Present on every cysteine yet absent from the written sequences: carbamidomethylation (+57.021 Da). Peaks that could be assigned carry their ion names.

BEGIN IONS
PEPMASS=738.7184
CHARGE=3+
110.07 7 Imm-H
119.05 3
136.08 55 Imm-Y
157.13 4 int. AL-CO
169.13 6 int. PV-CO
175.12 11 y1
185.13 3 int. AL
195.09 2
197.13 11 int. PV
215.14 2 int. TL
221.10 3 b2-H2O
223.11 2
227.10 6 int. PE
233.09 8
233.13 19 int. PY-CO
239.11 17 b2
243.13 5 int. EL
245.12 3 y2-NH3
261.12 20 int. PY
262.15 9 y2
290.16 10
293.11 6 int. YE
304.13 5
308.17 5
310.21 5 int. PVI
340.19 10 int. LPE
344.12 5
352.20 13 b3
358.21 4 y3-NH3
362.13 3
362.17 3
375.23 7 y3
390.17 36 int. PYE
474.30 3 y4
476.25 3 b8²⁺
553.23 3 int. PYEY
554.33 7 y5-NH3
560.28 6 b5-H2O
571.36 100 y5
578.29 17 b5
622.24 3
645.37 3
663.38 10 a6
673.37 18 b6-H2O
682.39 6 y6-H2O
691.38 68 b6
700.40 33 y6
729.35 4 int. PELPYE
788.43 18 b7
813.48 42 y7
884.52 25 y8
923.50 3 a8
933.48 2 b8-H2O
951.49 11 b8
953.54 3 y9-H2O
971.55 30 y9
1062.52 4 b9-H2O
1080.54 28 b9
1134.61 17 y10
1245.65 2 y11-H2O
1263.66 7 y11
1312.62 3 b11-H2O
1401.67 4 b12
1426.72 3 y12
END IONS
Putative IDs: {"HTLPELPYEYSALEPVISR": 0.99}
PTMs: none
Chemical formula: C102H156N24O31
Calculated mass: 2213.1368 Da
Explained intensity: 93%
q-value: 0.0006

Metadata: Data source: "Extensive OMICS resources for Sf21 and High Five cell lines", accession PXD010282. The study's record names Spodoptera frugiperda and Trichoplusia ni. The sample: strain: Sf21; material: cells; extract: tryptic peptides, high pH reversed-phase prefractionated; method: MaxQuant Andromeda peak list, HCD FTMS. The protease used was trypsin. The peak lists were processed by MaxQuant, which moves fragments of known charge to their 1+ m/z.